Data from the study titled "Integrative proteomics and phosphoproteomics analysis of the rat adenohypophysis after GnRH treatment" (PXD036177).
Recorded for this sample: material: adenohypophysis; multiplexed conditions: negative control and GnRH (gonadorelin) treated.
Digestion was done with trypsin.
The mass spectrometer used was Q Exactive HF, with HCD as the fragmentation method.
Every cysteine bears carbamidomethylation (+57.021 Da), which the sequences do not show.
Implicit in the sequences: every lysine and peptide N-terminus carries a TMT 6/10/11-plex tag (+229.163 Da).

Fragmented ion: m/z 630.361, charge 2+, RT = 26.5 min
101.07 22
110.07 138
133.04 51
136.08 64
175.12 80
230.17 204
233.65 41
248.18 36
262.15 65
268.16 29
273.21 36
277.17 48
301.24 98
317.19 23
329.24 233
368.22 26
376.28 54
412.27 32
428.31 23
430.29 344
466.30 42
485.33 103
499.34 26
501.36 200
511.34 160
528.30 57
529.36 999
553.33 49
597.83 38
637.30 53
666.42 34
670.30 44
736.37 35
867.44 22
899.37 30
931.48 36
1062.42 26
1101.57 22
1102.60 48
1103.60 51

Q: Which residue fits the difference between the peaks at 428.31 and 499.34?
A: The two peaks differ by 71.03; this matches alanine (A), residue mass 71.04.

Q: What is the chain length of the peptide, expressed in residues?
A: 9 residues.

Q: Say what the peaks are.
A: 175.12 y1 | 262.15 y2 | 931.48 y8 | 329.24 b1 | 428.31 b2 | 499.34 b3 | 301.24 a1 | 101.07 imm Q | 230.17 whole tag

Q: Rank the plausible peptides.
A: VVALQEESR [very high, 99%]
Probably mixed in: VHSLCYNDCTFSR/3 at m/z 629.96, with 466.30 b2 | 553.33 b3 | 666.42 b4 | 670.30 y5 | 899.37 y7